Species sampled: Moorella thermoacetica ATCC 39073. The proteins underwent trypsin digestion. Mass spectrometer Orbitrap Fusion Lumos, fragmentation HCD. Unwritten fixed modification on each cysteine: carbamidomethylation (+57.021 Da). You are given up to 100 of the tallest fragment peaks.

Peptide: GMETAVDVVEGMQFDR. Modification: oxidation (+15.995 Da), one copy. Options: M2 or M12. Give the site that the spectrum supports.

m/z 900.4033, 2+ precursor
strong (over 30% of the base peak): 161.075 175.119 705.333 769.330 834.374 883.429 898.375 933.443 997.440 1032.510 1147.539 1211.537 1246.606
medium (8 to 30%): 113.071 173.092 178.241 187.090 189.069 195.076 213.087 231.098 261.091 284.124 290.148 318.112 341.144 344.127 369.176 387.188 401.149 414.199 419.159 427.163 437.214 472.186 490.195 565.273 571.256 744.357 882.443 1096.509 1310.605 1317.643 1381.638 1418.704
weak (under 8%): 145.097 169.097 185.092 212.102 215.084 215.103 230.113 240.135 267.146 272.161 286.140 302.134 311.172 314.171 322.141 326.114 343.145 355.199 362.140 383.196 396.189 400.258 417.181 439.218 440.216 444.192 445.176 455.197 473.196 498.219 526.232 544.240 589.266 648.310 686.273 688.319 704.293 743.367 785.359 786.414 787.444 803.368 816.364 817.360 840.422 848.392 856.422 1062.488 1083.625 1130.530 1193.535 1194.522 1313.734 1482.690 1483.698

y6 at 769.330, y8 at 997.440 and y10 at 1211.537 can be matched with the modification on M12, but not with it on M2. The site turns out to be M12: GMETAVDVVEGM(ox)QFDR.

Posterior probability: 0.99
Marked peaks:
1147.539	y10-CH4SO
933.443	y8-CH4SO
1246.606	y11-CH4SO
705.333	y6-CH4SO
175.119	y1
834.374	y7-CH4SO
1211.537	y10
1032.510	y9-CH4SO
997.440	y8
769.330	y6
898.375	y7
161.075	a2
472.186	b5-H2O
189.069	b2
1310.605	y11
1317.643	y12-CH4SO
1096.509	y9
318.112	b3
490.195	b5
344.127	internal MET-H2O
401.149	b4-H2O
284.124	internal ETA-H2O
419.159	b4
565.273	y4
387.188	internal TAVD
1381.638	y12
571.256	b6-H2O
290.148	y2
437.214	y3
286.140	internal AVD
589.266	b6
704.293	b7
803.368	b8
648.310	y5-CH4SO
302.134	internal ETA
362.140	internal MET
314.171	internal VDV
1483.698	y13 isotope
272.161	internal TAV
1482.690	y13
1193.535	y10-H2O